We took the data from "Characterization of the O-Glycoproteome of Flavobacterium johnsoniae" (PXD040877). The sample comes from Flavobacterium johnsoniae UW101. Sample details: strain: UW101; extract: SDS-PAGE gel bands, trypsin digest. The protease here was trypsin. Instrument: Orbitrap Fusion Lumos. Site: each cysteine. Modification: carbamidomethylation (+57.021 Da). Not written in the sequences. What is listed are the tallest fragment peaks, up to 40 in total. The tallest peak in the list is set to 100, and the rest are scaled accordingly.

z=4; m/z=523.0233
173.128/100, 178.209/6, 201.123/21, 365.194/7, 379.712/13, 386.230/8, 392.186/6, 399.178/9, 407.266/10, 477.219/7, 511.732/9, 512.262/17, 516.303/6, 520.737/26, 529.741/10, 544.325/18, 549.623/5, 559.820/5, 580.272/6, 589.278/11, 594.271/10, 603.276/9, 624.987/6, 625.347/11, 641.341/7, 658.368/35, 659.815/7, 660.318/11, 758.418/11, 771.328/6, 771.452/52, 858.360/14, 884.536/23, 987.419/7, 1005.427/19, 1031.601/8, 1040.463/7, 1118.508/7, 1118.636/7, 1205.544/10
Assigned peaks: 407.266 y3, 544.325 y4, 658.368 y5, 771.452 y6, 386.230 y6(2+), 884.536 y7, 1031.601 y8, 516.303 y8(2+), 1118.636 y9, 559.820 y9(2+), 201.123 b2, 392.186 b7(2+), 529.741 b10(2+), 1205.544 b11, 603.276 b11(2+), 659.815 b12(2+), 641.341 y5-NH3, 477.219 b9-H2O(2+), 1040.463 b10-H2O, 520.737 b10-H2O(2+), 594.271 b11-H2O(2+), 173.128 a2, 365.194 internal LNH, 399.178 internal NHF, 512.262 internal LNHF
Sequence: TVKN(+0.98)HDSSTSFLLNHFLK 90%
Modifications: deamidation on N4
Chemical formula: C94H145N25O29
Theoretical neutral mass: 2088.0640 Da
Cleavages seen: 9 of 17
From protein: Glucose-6-phosphate isomerase (pgi, A5FLZ7)
Organism: Flavobacterium johnsoniae
Order not fixed by the main ion series: T1-V2, K3-S7, S8-T9, F16-K18